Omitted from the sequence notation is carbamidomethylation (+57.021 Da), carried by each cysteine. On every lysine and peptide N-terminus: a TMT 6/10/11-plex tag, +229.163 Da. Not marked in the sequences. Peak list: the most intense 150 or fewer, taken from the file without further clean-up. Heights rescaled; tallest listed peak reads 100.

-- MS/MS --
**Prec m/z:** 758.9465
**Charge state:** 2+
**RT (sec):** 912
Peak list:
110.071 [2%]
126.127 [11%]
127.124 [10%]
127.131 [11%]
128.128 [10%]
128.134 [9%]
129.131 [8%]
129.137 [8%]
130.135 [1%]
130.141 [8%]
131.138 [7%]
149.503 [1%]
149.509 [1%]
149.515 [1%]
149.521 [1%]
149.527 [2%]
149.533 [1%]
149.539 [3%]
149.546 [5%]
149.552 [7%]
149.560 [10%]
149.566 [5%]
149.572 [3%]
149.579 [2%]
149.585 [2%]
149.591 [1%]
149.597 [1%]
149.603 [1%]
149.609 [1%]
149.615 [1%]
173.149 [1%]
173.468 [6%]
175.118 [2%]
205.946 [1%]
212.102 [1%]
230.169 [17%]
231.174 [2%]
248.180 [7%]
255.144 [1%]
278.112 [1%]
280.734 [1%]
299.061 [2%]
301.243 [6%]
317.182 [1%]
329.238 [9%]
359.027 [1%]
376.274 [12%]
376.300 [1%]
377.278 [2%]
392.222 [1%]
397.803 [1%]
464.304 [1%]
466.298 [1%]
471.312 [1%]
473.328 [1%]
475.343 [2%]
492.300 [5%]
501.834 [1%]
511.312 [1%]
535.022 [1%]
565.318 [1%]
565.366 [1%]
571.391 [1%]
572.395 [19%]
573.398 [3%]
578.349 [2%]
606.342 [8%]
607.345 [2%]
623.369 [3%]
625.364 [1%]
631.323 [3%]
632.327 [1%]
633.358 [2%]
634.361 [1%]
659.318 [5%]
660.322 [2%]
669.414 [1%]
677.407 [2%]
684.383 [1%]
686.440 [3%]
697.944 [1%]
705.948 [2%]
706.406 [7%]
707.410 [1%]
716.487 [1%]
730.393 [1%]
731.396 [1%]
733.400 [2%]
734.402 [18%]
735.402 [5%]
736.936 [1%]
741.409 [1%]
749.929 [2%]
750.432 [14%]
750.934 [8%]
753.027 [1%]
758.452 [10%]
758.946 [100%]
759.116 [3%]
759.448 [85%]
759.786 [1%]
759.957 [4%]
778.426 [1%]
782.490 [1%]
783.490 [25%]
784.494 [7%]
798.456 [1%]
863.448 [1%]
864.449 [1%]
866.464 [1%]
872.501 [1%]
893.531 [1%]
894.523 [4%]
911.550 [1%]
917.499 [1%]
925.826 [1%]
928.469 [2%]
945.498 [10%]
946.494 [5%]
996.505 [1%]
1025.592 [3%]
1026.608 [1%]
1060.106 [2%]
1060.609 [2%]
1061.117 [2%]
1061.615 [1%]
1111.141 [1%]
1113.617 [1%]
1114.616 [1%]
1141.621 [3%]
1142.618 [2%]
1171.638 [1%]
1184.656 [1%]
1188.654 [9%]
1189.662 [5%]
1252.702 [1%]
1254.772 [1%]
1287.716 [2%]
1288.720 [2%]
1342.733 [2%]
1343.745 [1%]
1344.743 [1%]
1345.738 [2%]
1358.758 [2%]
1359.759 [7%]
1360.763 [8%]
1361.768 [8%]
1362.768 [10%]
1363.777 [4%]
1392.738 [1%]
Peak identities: 376.274 y(1), 475.343 y(2), 572.395 y(3), 686.440 y(4), 783.490 y(5), 911.550 y(6), 1025.592 y(7), 1188.654 y(8), 329.238 b(1), 492.300 b(2), 606.342 b(3), 734.402 b(4), 945.498 b(6), 1141.621 b(8), 669.414 y(4)-NH3, 894.523 y(6)-NH3, 928.469 b(6)-NH3, 301.243 a(1), 464.304 a(2), 578.349 a(3), 706.406 a(4), 917.499 a(6), 1113.617 a(8), 750.432 precursor-NH3^2, 758.946 precursor^2, 212.102 int PN, 278.112 int YN, 230.169 tag ion, 126.127 reporter, 127.124 reporter, 127.131 reporter, 128.128 reporter, 128.134 reporter, 129.131 reporter, 129.137 reporter, 130.135 reporter, 130.141 reporter, 131.138 reporter, 231.174 tag ion+i, 377.278 y(1)+i, 573.398 y(3)+i, 607.345 b(3)+i, 707.410 a(4)+i, 735.402 b(4)+i, 750.934 precursor-NH3^2+i, 759.448 precursor^2+i, 784.494 y(5)+i, 946.494 b(6)+i, 1114.616 a(8)+i, 1142.618 b(8)+i, 1189.662 y(8)+i
Ranked matches: {"VYNQPNPVK": "firm"}
Mods: only the fixed ones
Calculated mass: 1515.8815 Da
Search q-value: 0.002
Source protein: Lactose permease-like protein (CTHT_0055680, G0SC27)
Precursor neutral mass: 1515.878 Da

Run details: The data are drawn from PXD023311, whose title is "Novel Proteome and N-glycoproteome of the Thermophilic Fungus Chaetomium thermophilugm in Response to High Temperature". The sample was obtained from Thermochaetoides thermophila. Recorded for this sample: strain: CGMCC 3.17990; material: mycelium; medium: CCM medium; time: 3 days growth; temperature: 30, 50 and 55 °C mixed in one TMT set; fraction: 16. The protein sample was treated with trypsin for digestion. MS2 spectra: HCD, acquired on Q Exactive Plus.